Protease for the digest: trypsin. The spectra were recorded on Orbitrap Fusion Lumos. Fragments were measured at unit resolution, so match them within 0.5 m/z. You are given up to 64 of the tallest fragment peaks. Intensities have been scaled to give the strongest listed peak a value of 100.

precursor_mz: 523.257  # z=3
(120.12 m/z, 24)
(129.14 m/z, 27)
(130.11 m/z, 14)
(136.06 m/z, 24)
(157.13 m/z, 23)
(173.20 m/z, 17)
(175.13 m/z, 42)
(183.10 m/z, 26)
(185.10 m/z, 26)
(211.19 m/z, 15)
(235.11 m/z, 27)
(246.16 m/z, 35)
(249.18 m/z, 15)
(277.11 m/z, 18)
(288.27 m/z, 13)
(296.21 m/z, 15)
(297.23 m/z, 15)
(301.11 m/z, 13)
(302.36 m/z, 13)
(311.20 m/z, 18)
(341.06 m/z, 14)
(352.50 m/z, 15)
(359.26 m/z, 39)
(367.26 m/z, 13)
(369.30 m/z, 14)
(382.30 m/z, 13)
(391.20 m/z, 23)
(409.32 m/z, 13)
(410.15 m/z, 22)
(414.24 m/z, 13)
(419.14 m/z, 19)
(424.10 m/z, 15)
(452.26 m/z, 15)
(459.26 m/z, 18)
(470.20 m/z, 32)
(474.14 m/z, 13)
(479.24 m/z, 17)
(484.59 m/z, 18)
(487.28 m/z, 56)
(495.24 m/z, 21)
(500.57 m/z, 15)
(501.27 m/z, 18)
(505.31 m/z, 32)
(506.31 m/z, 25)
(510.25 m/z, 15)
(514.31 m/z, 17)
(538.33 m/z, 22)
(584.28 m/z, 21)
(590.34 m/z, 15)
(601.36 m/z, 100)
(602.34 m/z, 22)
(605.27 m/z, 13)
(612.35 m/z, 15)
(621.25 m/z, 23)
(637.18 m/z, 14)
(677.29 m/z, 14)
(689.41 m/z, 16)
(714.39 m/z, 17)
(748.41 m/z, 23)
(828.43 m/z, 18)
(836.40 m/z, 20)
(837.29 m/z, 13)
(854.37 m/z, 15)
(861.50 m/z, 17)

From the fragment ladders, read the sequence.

The precursor, m/z 523.257 with charge state 3+, has neutral mass 1566.749 Da.

The y series goes from the C-terminus, and its starting value is water plus a proton (19.018):
y1 175.13: +156.11 = R
y2 246.16: +71.03 = A
y3 359.26: +113.10 = L/I
y4 487.28: +128.02 = K/Q
y5 601.36: +114.08 = N
y6 714.39: +113.03 = L/I
y7 828.43: +114.04 = N
Between the last y ion and the whole peptide (MH+): 739.33 = an unassigned stretch

b ladder, starting at 1.007 for a proton, read from the N-terminus:
b2 277.11: +276.10 = possibly E + F, or E + M(+15.99), or L/I + Y (order not shown)
b3 391.20: +114.09 = N
b(n) 854.37: +463.17 = an unassigned stretch

b 391.20 plus y 828.43 differs from the neutral mass plus two protons by 349.13 = possibly W + Y (order not shown)

Combined: <276.10>N<349.13>NLN(K/Q)LAR. These steps give only the mass of each gap. L is written for L/I.

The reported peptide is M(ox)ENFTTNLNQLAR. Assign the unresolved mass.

The gap of 276.10 is M(ox)E, calculated 276.078.
The gap of 349.13 is FTT, calculated 349.164.
Total: 1566.746 Da calculated, 1566.749 Da from the precursor.

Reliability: 0.99
Identified fragments:
immonium F 120.12
y1-18 157.13
y1 175.13
y2 246.16
b2 277.11
y3 359.26
b3 391.20
y4 487.28
a4 510.25
y5 601.36
y5 iso1 602.34
b10^2 605.27
b5-18 621.25
y6 714.39
y7 828.43
b7 854.37